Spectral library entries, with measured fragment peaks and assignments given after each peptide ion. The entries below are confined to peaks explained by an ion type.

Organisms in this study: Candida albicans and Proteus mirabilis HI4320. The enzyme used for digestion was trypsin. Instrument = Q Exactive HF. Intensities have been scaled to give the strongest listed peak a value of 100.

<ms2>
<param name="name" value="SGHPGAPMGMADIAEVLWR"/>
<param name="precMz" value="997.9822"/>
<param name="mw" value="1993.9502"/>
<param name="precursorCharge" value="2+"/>
<mz>155.082 158.093 159.092 175.119 201.105 226.119 229.100 235.119 254.125 264.110 282.120 286.123 323.172 344.171 361.199 379.172 417.161 418.183 436.193 454.214 474.284 479.235 507.230 573.353 603.227 702.391 773.427 886.520 1001.539 1072.572 1203.613 1260.641 1391.673 1488.731 1559.750 1616.777 1713.853</mz>
<y>21 5 9 26 12 24 4 13 11 41 100 9 8 7 8 5 5 7 17 5 8 23 35 15 11 5 16 42 14 16 6 22 11 57 9 16 41</y>
<ion>"internal-PG" "y1-NH3" "imm. W" "y1" "internal-PM-CO" "internal-PGA" "internal-PM" "internal-HP" "a3" "b3-H2O" "b3" "internal-PMG" "internal-PGAP" "y2-NH3" "y2" "b4" "internal-PMGM" "b5-H2O" "b5" "internal-PGAPM" "y3" "a6" "b6" "y4" "internal-PMGMAD" "y5" "y6" "y7" "y8" "y9" "y10" "y11" "y12" "y13" "y14" "y15" "y16"</ion>
</ms2>
Conf.: near certain

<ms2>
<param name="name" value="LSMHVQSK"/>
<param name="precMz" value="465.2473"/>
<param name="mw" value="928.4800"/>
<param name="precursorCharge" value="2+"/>
<mz>129.103 130.087 147.113 173.129 201.124 216.133 234.145 299.670 338.129 344.193 345.176 356.138 362.204 365.192 368.174 441.230 452.225 455.207 461.272 469.222 540.293 568.291 580.323 598.332 729.368 816.404</mz>
<y>85 34 33 46 39 15 60 14 31 46 53 100 55 28 36 20 12 45 87 28 15 14 8 79 22 26</y>
<ion>"y1-H2O" "y1-NH3" "y1" "a2" "b2" "y2-H2O" "y2" "y5++" "internal-SMH-H2O" "y3-H2O" "y3-NH3" "internal-SMH" "y3" "y6++" "internal-MHV" "a4" "internal-HVQS" "internal-SMHV" "y4" "b4" "a5" "b5" "y5-H2O" "y5" "y6" "y7"</ion>
</ms2>
Conf.: near certain

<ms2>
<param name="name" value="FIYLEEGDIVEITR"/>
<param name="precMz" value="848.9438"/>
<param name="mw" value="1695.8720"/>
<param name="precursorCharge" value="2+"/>
<mz>120.081 136.076 158.092 175.119 215.139 229.118 233.165 243.134 249.159 259.139 261.160 276.168 277.155 342.200 389.251 406.196 424.223 518.295 617.359 730.449 845.474 902.500 1031.543 1142.564 1160.579 1273.665 1436.737</mz>
<y>80 75 5 19 7 5 100 8 46 9 63 11 23 5 18 6 25 17 16 28 11 37 32 6 36 23 22</y>
<ion>"imm. F" "imm. Y" "y1-NH3" "y1" "internal-IT" "internal-DI" "a2" "internal-LE" "internal-IY-CO" "y2-NH3" "b2" "y2" "internal-IY" "internal-IVE" "y3" "internal-YLE" "b3" "y4" "y5" "y6" "y7" "y8" "y9" "y10-H2O" "y10" "y11" "y12"</ion>
</ms2>
Conf.: near certain

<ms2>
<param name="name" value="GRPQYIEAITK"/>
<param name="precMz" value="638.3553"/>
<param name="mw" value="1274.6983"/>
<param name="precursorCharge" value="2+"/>
<mz>129.102 130.087 136.076 147.113 157.133 185.128 197.103 214.130 215.138 226.119 230.150 243.135 248.161 361.248 432.280 439.242 602.307 687.394 698.359 715.382 844.433 887.471 915.474 1000.554 1028.546</mz>
<y>100 67 21 74 9 12 38 17 12 18 28 9 84 8 13 17 25 10 9 18 62 24 79 67 18</y>
<ion>"y1-H2O" "y1-NH3" "imm. Y" "y1" "internal-AI-CO" "internal-AI" "b2-NH3" "b2" "internal-IT" "internal-PQ" "y2-H2O" "internal-IE" "y2" "y3" "y4" "b4" "b5" "a6" "b6-NH3" "b6" "b7" "a8" "b8" "a9" "b9"</ion>
</ms2>
Conf.: near certain